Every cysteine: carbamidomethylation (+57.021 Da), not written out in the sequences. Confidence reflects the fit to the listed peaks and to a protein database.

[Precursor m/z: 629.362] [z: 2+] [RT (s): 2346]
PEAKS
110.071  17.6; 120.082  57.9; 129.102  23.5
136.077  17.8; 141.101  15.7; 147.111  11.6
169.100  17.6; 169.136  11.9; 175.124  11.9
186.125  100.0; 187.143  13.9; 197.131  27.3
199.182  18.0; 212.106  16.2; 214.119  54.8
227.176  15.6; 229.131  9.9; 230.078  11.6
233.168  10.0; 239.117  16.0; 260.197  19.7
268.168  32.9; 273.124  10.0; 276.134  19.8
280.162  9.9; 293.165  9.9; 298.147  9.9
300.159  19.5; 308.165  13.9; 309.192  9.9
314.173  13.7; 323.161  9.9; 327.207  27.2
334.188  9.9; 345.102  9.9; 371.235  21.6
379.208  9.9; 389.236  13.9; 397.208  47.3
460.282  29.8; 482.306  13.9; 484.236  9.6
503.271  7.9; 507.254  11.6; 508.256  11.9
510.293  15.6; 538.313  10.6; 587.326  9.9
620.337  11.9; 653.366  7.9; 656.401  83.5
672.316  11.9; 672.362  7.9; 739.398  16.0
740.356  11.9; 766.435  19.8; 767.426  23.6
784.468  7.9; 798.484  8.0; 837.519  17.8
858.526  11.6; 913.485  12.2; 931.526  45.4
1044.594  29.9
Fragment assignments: imm F at 120.082, y1-H2O at 129.102, y1 at 147.111, a2 at 186.125, internal PV at 197.131, b2 at 214.119, y2 at 260.197, internal PVA at 268.168, internal FQ at 276.134, internal VAE at 300.159, b3-H2O at 309.192, internal AEL at 314.173, b3 at 327.207, y3-H2O at 371.235, y3 at 389.236, internal PVAE at 397.208, y4 at 460.282, internal PVAEL at 510.293, y6 at 656.401, y7-H2O at 766.435, y7-NH3 at 767.426, y7 at 784.468, y8 at 931.526, y9 at 1044.594
Proposed peptides:
1. NVLFQPVAELK (very high)
PTMs: none | Elemental formula: C59H96N14O16 | Intensity explained: 61% | Cleavages seen: 8 of 10 | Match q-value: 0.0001 | Protein match: ATP-dependent 6-phosphofructokinase, platelet type (PFKP, P47859) | Location: 726-736 | Organism: Oryctolagus cuniculus | Observed mass: 1256.709 Da | Residues the ladder does not order: N1-V2, P6-V7

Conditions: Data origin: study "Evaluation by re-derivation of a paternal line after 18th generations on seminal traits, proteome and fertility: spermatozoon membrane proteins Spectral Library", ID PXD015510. Sample species: Oryctolagus cuniculus cuniculus. The study asks whether 18 generations of selection for daily growth in a paternal rabbit line changed seminal traits, seminal plasma and sperm proteome, and fertility, comparing two groups re-derived from vitrified embryos. This dataset is the spectral library for spermatozoon membrane proteins, built from a pool of all membrane samples. The sample: strain: paternal line R; material: spermatozoa. The proteins had been digested by trypsin. Spectrometer: TripleTOF 5600.